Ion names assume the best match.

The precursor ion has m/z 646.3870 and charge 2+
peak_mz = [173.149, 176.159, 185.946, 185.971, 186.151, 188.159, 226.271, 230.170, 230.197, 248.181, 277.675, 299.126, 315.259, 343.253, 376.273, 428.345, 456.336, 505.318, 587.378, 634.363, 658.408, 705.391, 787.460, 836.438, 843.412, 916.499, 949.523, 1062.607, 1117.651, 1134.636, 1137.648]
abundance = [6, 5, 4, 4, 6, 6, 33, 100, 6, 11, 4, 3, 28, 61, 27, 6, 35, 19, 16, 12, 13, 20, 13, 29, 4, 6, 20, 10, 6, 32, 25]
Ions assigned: 376.273 y1 +K(tmt), 505.318 y2 +E, 634.363 y3 +E, 705.391 y4 +A, 836.438 y5 +M, 949.523 y6 +L, 343.253 b1 +(tmt)-L, 456.336 b2 +L, 587.378 b3 +M, 658.408 b4 +A, 787.460 b5 +E, 916.499 b6 +E, 315.259 a1, 428.345 a2, 230.170 intact tag
Best candidate: (tmt)-LLMAEEK(tmt) (50%); else (tmt)-LIMAEEK(tmt) (50%)
These differ only by I and L, which have the same mass.

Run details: The biological source of the sample is Homo sapiens. Experimental condition: strain: SaOS-2; material: osteosarcoma cells; tmt mix: MST4 overexpression and empty vector control, three replicates each. Digest: trypsin. The peptide ions were fragmented by HCD; the mass spectrometer was Orbitrap Fusion.